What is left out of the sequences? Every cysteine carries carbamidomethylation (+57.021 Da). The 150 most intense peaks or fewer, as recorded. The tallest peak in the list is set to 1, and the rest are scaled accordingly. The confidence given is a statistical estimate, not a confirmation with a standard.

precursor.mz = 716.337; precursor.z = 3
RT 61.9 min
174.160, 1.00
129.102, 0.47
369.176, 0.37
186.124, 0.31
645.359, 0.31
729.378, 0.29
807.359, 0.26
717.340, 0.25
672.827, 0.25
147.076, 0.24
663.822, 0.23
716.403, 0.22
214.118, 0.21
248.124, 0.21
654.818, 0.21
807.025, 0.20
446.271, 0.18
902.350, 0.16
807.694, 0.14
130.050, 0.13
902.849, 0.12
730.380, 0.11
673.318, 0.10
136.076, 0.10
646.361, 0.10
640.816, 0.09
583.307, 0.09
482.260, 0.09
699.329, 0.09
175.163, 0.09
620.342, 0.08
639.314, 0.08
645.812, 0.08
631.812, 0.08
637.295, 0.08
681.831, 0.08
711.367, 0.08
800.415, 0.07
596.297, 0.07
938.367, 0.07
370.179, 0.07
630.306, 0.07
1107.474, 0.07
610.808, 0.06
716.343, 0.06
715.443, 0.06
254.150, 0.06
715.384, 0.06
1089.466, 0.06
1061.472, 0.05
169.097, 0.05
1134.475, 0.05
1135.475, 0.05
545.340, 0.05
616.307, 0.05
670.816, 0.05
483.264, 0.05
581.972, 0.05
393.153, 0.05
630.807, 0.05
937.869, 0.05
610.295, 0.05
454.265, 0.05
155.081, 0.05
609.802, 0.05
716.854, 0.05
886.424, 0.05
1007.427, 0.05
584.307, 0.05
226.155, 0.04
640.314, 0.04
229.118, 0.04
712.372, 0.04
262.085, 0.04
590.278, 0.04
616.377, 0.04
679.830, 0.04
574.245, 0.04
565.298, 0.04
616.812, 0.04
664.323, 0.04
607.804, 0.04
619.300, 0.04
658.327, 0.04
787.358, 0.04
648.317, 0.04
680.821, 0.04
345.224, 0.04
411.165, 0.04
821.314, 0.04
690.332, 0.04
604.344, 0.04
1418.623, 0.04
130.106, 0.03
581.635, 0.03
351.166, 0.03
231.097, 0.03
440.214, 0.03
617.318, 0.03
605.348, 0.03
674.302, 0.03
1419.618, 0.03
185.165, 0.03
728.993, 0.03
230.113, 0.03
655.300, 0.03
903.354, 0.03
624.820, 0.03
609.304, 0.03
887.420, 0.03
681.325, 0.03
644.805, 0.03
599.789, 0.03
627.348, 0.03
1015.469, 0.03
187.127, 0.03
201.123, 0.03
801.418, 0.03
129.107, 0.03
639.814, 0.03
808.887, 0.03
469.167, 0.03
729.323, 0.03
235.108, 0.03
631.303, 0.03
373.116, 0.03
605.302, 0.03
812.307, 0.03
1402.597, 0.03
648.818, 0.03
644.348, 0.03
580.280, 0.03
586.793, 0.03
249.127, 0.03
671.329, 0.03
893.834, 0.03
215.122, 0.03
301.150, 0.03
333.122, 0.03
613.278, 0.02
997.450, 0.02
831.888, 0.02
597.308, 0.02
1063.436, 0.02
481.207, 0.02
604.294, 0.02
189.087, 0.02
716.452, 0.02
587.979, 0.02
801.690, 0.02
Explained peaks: [(147.076, "y1+"), (248.124, "y2+"), (729.378, "y7+"), (800.415, "y8+"), (214.118, "b2+"), (301.150, "b3+"), (574.245, "b6+"), (673.318, "b7+"), (787.358, "b8+"), (886.424, "b9+"), (1015.469, "b10+"), (1418.623, "b14+"), (130.050, "y1-NH3+"), (230.113, "y2-H2O+"), (231.097, "y2-NH3+"), (711.367, "y7-H2O+"), (655.300, "b7-H2O+"), (997.450, "b10-H2O+"), (186.124, "a2+"), (254.150, "internal PGV"), (333.122, "internal M[Oxidation]NA"), (369.176, "internal PGVD"), (482.260, "internal PGVDL"), (583.307, "internal PGVDLT"), (187.127, "a2+ iso1"), (215.122, "b2+ iso1"), (249.127, "y2+ iso1"), (370.179, "internal PGVD iso1"), (483.264, "internal PGVDL iso1"), (584.307, "internal PGVDLT iso1"), (712.372, "y7-H2O+ iso1"), (730.380, "y7+ iso1"), (801.418, "y8+ iso1"), (887.420, "b9+ iso1"), (1419.618, "b14+ iso1")]
Putative peptide: NVSTGDVNVEM[Oxidation]NAAPGVDLTQ (very strong)
Formula: C87H143N25O36S; Calculated monoisotopic mass: 2145.9848 Da; Share of listed intensity explained: 27%; Cleavages seen: 11 of 20; Protein: Keratin, type I cytoskeletal 10 (KRT10, P13645); Cleavage: one end was not made by the enzyme

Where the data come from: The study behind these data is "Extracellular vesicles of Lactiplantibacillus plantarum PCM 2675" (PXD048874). The protease here was trypsin. Run on Q Exactive HF.